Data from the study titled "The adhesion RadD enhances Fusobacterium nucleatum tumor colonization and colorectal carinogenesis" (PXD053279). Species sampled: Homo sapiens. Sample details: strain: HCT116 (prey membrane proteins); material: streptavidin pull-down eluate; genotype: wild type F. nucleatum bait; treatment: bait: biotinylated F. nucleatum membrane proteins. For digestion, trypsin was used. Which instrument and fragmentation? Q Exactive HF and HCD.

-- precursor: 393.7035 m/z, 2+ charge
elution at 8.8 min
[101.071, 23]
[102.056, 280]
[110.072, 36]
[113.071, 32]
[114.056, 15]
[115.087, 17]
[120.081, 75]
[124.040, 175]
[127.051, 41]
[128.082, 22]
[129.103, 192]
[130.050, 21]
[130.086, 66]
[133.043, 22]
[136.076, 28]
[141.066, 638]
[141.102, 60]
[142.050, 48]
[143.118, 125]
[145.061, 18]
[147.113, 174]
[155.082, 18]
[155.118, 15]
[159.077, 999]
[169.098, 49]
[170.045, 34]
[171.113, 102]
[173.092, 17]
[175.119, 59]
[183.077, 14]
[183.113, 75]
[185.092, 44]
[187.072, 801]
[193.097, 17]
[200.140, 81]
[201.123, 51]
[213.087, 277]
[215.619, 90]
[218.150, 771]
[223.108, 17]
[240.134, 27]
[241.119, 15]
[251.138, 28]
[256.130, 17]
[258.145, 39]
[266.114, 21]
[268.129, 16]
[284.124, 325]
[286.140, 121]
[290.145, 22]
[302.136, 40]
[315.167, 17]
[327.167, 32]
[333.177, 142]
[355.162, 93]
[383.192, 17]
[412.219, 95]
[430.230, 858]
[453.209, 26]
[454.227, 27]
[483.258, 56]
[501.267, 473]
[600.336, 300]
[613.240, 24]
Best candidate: GEVAPDAK, firm
Molecular formula: C33H55N9O13 | Calculated monoisotopic mass: 785.3919 Da | Precursor mass error: +0.7 ppm | Cleavages seen: 6 of 7 | Organism: Homo sapiens | Neutral mass: 785.392 Da
Peak labels:
159.08  a2
430.23  y4
187.07  b2
218.15  y2
501.27  y5
284.12  int(APD)
600.34  y6
102.06  immonium E
213.09  int(PD)
129.10  y1-H2O
147.11  y1
333.18  y3
143.12  int(VA-CO)
286.14  b3
171.11  int(VA)
412.22  y4-H2O
355.16  int(APDA)
215.62  y4 2+
200.14  y2-H2O
130.09  y1-NH3
141.10  int(AP-CO)
483.26  y5-H2O
201.12  y2-NH3
169.10  int(AP)
185.09  int(PD-CO)
258.15  a3
251.14  y5 2+
454.23  b5
315.17  y3-H2O
383.19  int(VAPD)
268.13  b3-H2O